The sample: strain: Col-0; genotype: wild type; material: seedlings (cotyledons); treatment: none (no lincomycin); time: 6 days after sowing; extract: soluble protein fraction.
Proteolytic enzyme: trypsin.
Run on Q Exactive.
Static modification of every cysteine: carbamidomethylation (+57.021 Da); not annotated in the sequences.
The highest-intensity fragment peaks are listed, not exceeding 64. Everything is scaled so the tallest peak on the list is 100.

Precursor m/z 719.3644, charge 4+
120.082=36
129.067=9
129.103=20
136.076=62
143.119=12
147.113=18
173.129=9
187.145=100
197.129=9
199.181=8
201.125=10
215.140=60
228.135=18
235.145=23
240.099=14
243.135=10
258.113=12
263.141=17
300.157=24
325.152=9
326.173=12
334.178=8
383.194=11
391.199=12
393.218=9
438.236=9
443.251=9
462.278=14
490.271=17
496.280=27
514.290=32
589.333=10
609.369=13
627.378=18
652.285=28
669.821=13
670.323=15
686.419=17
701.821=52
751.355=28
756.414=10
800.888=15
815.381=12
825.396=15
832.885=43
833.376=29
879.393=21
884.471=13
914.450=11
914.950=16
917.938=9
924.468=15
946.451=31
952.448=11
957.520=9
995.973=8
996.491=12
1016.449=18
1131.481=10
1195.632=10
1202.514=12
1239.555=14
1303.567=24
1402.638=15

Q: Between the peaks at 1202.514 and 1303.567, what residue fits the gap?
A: Measured gap 101.053 versus residue mass 101.048: a match to threonine (T).

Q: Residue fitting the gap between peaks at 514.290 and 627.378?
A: Measured gap 113.088 versus residue mass 113.084: a match to leucine or isoleucine (L/I).

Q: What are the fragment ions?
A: 147.113: y1 +K | 393.218: y3 +M[Oxidation]V | 879.393: y8 | 1016.449: y9 +H | 1131.481: y10 +D | 1202.514: y11 +A | 1303.567: y12 +T | 652.285: y12^2+ | 1402.638: y13 +V | 701.821: y13^2+ | 751.355: y14^2+ +V | 832.885: y15^2+ +Y | 917.938: y17^2+ +GI | 946.451: y18^2+ +G | 995.973: y19^2+ +V | 215.140: b2 +TI | 443.251: b4 +LD | 514.290: b5 +A | 627.378: b6 +I | 756.414: b7 +E | 884.471: b8 +Q | 129.103: y1-18 | 952.448: y9-64 | 669.821: y13-64^2+ | 800.888: y15-64^2+ | 914.450: y18-64^2+ | 197.129: b2-18 | 496.280: b5-18 | 609.369: b6-18 | 187.145: a2 | 173.129: int(VT-28) | 201.125: int(VT) | 228.135: int(QV) | 235.145: int(YV-28) | 243.135: int(IE) | 263.141: int(YV) | 300.157: int(LDA) | 334.178: int(GIY) | 391.199: int(GGIY) | 136.076: immonium Y | 670.323: y13-64^2+ isotope | 914.950: y18-64^2+ isotope

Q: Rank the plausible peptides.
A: TILDAIEQVGGIYVVTADHGNAEDM[Oxidation]VK
How sure: high, 99%
Lower-ranked matches: -

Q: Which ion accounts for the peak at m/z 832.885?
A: m/z 832.885: y15^2+, the last 15 residues (YVVTADHGNAEDMVK), charge 2+.

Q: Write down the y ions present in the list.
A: y1, y3, y8, y9, y10, y11, y12, y13, y14, y15, y17, y18 and y19.

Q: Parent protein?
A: Probable 2,3-bisphosphoglycerate-independent phosphoglycerate mutase 2 (PGM2, Q9M9K1), residues 455 to 481 (not unique: other genes encoding it, 1).

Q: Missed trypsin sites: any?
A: Zero missed sites.